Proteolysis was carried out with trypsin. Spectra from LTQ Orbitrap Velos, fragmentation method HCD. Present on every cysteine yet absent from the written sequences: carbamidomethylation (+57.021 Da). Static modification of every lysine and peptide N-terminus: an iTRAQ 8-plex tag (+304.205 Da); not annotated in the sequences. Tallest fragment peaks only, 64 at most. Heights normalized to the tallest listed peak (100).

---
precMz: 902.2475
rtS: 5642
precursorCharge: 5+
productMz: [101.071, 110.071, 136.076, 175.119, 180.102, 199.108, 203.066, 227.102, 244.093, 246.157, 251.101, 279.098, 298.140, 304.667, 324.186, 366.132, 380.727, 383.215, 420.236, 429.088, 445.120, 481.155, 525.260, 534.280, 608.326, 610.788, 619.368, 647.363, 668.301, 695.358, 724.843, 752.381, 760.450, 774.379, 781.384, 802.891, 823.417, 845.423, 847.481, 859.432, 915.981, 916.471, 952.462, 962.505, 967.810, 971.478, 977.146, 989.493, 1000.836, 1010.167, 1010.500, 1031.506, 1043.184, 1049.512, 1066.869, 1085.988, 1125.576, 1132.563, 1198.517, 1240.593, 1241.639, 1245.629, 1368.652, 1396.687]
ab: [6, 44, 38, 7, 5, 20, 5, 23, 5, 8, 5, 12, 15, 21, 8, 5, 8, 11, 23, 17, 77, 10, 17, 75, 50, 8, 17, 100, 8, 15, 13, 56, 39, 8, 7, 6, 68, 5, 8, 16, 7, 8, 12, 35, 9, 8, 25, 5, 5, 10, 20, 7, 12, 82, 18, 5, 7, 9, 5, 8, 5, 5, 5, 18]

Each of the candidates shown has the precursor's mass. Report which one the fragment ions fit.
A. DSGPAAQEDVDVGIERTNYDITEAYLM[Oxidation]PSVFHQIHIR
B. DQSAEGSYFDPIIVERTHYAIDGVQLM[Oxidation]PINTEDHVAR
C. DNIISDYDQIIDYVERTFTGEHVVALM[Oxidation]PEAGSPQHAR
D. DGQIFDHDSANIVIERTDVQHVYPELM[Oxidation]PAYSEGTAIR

C

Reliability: 99%
What each peak is:
* 175.119 = y1
* 246.157 = y2
* 383.215 = y3
* 608.326 = y5
* 304.667 = y5²⁺
* 695.358 = y6
* 752.381 = y7
* 823.417 = y8
* 952.462 = y9
* 1049.512 = y10
* 525.260 = y10²⁺
* 420.236 = b1
* 534.280 = b2
* 647.363 = b3
* 760.450 = b4
* 847.481 = b5
* 962.505 = b6
* 1125.576 = b7
* 1240.593 = b8
* 1368.652 = b9
* 1396.687 = b21²⁺
* 977.146 = b22³⁺
* 1010.167 = b23³⁺
* 1043.184 = b24³⁺
* 1066.869 = b25³⁺
* 1031.506 = y10-H2O
* 1132.563 = y11-CH4SO
* 1245.629 = y12-CH4SO
* 781.384 = y15-NH3²⁺
* 619.368 = a3
* 199.108 = int PE-CO
* 203.066 = int SD
* 227.102 = int PE
* 244.093 = int DQ
* 251.101 = int DY-CO
* 279.098 = int DY
* 298.140 = int PEA
* 366.132 = int SDY
* 481.155 = int SDYD
* 101.071 = imm. Q
* 110.071 = imm. H
* 136.076 = imm. Y
* 1010.500 = b23³⁺ iso1